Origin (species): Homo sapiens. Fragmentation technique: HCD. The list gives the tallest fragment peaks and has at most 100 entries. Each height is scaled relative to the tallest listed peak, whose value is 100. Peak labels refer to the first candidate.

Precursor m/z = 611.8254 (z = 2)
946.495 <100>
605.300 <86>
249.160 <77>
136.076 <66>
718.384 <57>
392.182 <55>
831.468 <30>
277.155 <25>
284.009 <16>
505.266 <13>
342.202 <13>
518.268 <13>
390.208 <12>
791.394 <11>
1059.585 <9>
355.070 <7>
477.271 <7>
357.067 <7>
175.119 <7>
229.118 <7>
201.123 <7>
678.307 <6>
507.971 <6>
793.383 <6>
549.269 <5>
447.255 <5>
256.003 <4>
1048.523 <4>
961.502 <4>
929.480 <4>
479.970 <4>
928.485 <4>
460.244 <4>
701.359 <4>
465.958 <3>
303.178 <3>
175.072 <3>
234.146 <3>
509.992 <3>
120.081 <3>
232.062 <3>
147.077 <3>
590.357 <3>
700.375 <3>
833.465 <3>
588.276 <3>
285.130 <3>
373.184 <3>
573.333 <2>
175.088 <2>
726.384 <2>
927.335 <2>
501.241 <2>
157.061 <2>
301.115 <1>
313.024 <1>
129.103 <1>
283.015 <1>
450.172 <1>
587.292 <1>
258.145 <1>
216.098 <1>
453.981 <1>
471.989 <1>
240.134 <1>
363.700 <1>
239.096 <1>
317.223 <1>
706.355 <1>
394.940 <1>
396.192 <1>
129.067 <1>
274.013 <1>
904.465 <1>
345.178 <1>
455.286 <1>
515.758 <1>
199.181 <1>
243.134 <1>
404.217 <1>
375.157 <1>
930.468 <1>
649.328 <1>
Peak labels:
m/z 175.119: y1
m/z 303.178: y2
m/z 390.208: y3
m/z 518.268: y4
m/z 605.300: y5
m/z 718.384: y6
m/z 831.468: y7
m/z 946.495: y8
m/z 1059.585: y9
m/z 277.155: b2
m/z 392.182: b3
m/z 505.266: b4
m/z 1048.523: b9
m/z 373.184: y3-NH3
m/z 501.241: y4-NH3
m/z 587.292: y5-H2O
m/z 588.276: y5-NH3
m/z 700.375: y6-H2O
m/z 701.359: y6-NH3
m/z 928.485: y8-H2O
m/z 249.160: a2
m/z 477.271: a4
m/z 201.123: internal LS
m/z 216.098: internal SQ
m/z 229.118: internal LD
m/z 342.202: internal LDL
m/z 455.286: internal LDLL
m/z 136.076: Y immonium
m/z 929.480: y8-H2O isotope
Ranked matches:
  YLDLLSQSQR (confidence 0.99)
Modifications: none
Monoisotopic mass: 1221.6354 Da
Precursor mass error: +0.7 ppm
Explained intensity: 80%
Bond coverage: 9 of 9
Protein: Regulator of G-protein signaling 8 (RGS8, P57771)
Location: 168-177
Taxon: Homo sapiens
Residues whose order the peaks leave open: none